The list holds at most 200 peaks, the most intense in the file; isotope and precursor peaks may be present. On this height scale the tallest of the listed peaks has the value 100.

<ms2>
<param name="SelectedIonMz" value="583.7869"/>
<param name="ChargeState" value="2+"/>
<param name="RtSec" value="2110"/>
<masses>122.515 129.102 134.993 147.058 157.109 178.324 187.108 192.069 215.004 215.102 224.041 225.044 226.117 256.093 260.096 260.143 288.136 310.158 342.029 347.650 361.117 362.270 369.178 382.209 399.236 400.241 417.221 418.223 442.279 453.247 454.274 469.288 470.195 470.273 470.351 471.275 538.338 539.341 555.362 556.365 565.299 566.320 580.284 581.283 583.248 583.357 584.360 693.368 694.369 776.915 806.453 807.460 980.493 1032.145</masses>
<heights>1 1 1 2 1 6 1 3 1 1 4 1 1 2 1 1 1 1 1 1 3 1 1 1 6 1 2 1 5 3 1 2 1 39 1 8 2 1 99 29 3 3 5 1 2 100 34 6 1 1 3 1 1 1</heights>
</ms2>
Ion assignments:
ion	m/z
y4	417.221
y5 +Y	580.284
y6 +L	693.368
y7 +L	806.453
y8 +C(pam)	980.493
b3 +ADC(pam)	361.117
y1-H2O	157.109
y4 isotope	418.223
y5 isotope	581.283
y6 isotope	694.369
y7 isotope	807.460
Best candidate: ADC(pam)LLYANGR
ID confidence: very likely, 90%
Lower-ranked matches: n/a
Modified residues: propionamide on C3
Calculated monoisotopic mass: 1165.5550 Da
Error: +3.6 ppm
Cleavages seen: 5 of 9
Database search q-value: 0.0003
Order not fixed by the main ion series: A1-D2, A7-R10

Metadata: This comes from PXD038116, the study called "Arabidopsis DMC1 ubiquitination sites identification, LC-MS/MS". The study asks how the meiotic recombinase DMC1 of Arabidopsis is ubiquitinated and degraded. Recombinant DMC1 expressed in and purified from E. coli was ubiquitinated in vitro and analysed by LC-MS/MS to map ubiquitinated lysines. Sample conditions: organism: Arabidopsis thaliana; material: recombinant DMC1 protein purified from Escherichia coli; treatment: in vitro ubiquitination assay. Enzymatic digestion was performed using trypsin. MS/MS acquired on Orbitrap Fusion Lumos.